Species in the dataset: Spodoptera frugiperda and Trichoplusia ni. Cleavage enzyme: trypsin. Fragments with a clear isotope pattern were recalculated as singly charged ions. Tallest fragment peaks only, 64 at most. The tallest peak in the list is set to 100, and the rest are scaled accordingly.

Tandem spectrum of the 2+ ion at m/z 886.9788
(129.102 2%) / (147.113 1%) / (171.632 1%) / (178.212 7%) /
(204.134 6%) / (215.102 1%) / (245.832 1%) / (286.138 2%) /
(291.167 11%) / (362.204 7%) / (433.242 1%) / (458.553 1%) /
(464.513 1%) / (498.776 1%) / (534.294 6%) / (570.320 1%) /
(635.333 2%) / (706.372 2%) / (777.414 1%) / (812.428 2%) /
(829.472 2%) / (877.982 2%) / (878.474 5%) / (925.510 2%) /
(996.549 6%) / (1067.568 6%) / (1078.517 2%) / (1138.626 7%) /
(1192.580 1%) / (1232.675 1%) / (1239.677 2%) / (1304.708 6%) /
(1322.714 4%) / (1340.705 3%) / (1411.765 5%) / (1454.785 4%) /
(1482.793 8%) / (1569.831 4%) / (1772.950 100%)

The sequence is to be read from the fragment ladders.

A neutral mass of 1771.943 Da follows from the precursor at m/z 886.9788 with charge 2+.

Series: y; read from: C-terminus; start: water plus a proton (19.018):
y1 147.113: +128.095 = K
y2 204.134: +57.021 = G
y3 291.167: +87.033 = S
y4 362.204: +71.037 = A
y5 433.242: +71.038 = A
y6 534.294: +101.052 = T
y7 635.333: +101.039 = T
y8 706.372: +71.039 = A
y9 777.414: +71.042 = A
y? 1232.675: +455.261 = residues not identified by this step
The whole peptide (MH+) lies 540.28 above the last y ion, matching residues not identified by this step

b fragments, read from the N-terminus, starting with one proton (1.007):
b2 215.102: +214.095 = a gap (could be D + V, in either order)
b3 286.138: +71.036 = A
b? 812.428: +526.290 = residues not identified by this step
b? 925.510: +113.082 = L/I
b? 996.549: +71.039 = A
b? 1067.568: +71.019 = A
b? 1340.705: +273.137 = residues not identified by this step
b? 1482.793: +142.088 = a gap consistent with A + A
b? 1569.831: +87.038 = S
Spacing between the final b ion and MH+ minus water: 185.11 = a gap (could be G + K, in either order)

Joining the ladders at b 286.138 and y 1232.675: 255.14 = residues not identified by this step
Joining the ladders at b 812.428 and y 1232.675: 271.15 = a gap (could be D + R, in either order)

From these steps alone: {214.095}A{255.14}{271.15}LAAATTAASGK. Any L could be I.

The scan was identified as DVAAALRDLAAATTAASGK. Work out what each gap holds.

Gap 214.095 -> DV (214.095)
Gap 255.14 -> AAL (255.158)
Gap 271.15 -> RD (271.128)
The whole peptide comes to 1771.943 Da, against 1771.943 measured.

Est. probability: 99%
Marked peaks:
129.10,y1-H2O
147.11,y1
204.13,y2
215.10,b2
286.14,b3
291.17,y3
362.20,y4
433.24,y5
498.78,b10++
534.29,y6
635.33,y7
706.37,y8
777.41,y9
812.43,b8
829.47,y18++
877.98,precursor-H2O++
878.47,precursor-NH3++
925.51,b9
996.55,b10
1067.57,b11
1138.63,b12
1232.68,y13
1239.68,b13
1322.71,b14-H2O
1340.71,b14
1411.77,b15
1482.79,b16
1569.83,b17
1772.95,precursor